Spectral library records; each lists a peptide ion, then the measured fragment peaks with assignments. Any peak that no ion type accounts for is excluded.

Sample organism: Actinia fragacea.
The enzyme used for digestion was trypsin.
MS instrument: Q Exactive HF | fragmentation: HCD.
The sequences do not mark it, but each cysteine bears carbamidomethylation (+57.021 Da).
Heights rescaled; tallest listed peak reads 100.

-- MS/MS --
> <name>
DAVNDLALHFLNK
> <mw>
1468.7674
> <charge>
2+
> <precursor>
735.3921
110.072 / 18 [immonium H]
120.081 / 50 [immonium F]
129.103 / 46 [y1-18]
130.087 / 14 [y1-17]
143.118 / 11 [internal-AV-28]
147.113 / 32 [y1]
159.077 / 40 [a2]
171.113 / 11 [internal-AV]
186.124 / 100 [internal-VN-28]
187.072 / 85 [b2]
201.124 / 20 [internal-DL-28]
214.119 / 69 [internal-VN]
228.135 / 12 [internal-LN]
229.119 / 14 [internal-DL]
230.078 / 16 [internal-ND]
258.145 / 20 [a3]
261.157 / 32 [y2]
286.140 / 35 [b3]
329.146 / 17 [internal-VND]
343.162 / 13 [internal-NDL]
374.240 / 20 [y3]
398.219 / 10 [internal-LHF]
414.200 / 12 [internal-NDLA]
515.211 / 14 [b5]
521.308 / 31 [y4]
592.825 / 14 [y10^2+]
642.359 / 11 [y11^2+]
658.375 / 50 [y5]
771.458 / 34 [y6]
842.498 / 63 [y7]
949.474 / 9 [b9]
955.571 / 23 [y8]
1167.615 / 10 [y10-17]
1184.643 / 55 [y10]
Certainty: very strong, 99%

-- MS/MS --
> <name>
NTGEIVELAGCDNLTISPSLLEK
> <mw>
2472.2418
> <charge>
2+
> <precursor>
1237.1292
147.113 / 6 [y1]
188.103 / 5 [a2]
216.098 / 24 [b2]
258.145 / 6 [y2-18]
273.119 / 5 [b3]
276.156 / 8 [y2]
288.120 / 9 [internal-TGE]
298.177 / 5 [internal-ISP]
300.156 / 9 [internal-GEI]
342.202 / 7 [internal-EIV]
374.167 / 6 [a4]
384.152 / 9 [b4-18]
385.135 / 8 [b4-17]
389.240 / 14 [y3]
399.225 / 4 [internal-GEIV]
401.203 / 6 [internal-TGEI]
402.162 / 50 [b4]
487.252 / 8 [a5]
497.236 / 9 [b5-18]
498.217 / 8 [b5-17]
502.323 / 6 [y4]
515.247 / 24 [b5]
540.304 / 6 [internal-PSLLE]
589.357 / 5 [y5]
596.304 / 9 [b6-18]
597.288 / 10 [b6-17]
614.314 / 13 [b6]
665.362 / 8 [y12^2+]
686.408 / 71 [y6]
725.345 / 8 [b7-18]
726.332 / 16 [b7-17]
773.440 / 100 [y7]
838.431 / 6 [b8-18]
839.417 / 14 [b8-17]
856.440 / 7 [b8]
886.524 / 16 [y8]
909.468 / 5 [b9-18]
910.454 / 11 [b9-17]
927.477 / 7 [b9]
987.572 / 24 [y9]
1100.652 / 6 [y10]
1214.700 / 11 [y11]
1329.730 / 10 [y12]
1489.760 / 9 [y13]
1546.776 / 48 [y14]
1617.814 / 34 [y15]
1730.899 / 16 [y16]
1859.941 / 10 [y17]
1959.006 / 6 [y18]
Certainty: very strong, 99%